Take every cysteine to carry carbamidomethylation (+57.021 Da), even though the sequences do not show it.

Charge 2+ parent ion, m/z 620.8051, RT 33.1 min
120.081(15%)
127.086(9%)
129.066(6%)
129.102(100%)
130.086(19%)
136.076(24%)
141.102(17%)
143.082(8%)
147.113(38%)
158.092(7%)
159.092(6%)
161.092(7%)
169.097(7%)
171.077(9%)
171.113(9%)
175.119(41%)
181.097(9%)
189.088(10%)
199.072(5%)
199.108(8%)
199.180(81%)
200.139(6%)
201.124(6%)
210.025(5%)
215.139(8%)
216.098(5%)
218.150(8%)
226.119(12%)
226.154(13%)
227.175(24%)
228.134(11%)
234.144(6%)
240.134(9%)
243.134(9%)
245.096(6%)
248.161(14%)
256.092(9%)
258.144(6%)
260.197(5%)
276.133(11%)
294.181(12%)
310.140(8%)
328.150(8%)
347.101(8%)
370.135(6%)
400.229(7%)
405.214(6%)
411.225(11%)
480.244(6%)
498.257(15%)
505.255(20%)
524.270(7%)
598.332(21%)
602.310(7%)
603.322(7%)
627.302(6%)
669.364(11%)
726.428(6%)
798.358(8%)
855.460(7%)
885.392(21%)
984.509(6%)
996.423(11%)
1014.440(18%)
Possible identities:
  LLESGNESYTK (0.99)
Elemental formula: C53H85N13O21
Monoisotopic mass: 1239.5983 Da
Precursor mass error: -2.1 ppm
From protein: Transcription-repair-coupling factor (mfd, Q73N68)
Position in protein: 113-123
Protein's organism: Treponema denticola
Residues the ladder does not order: G5-N6
Ion assignments:
y1	147.113
y2	248.161
y3	411.225
y4	498.257
y5	627.302
y7	798.358
y8	885.392
y9	1014.440
b2	227.175
y1-H2O	129.102
y1-NH3	130.086
y4-H2O	480.244
y9-H2O	996.423
a2	199.180
imm. Y	136.076

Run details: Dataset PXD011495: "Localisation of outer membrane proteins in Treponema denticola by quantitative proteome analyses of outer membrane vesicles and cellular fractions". Sample origin: Treponema denticola ATCC 35405. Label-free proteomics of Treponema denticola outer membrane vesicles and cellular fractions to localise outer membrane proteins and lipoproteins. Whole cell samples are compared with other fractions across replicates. The proteins had been digested by trypsin. Spectra were acquired on Q Exactive.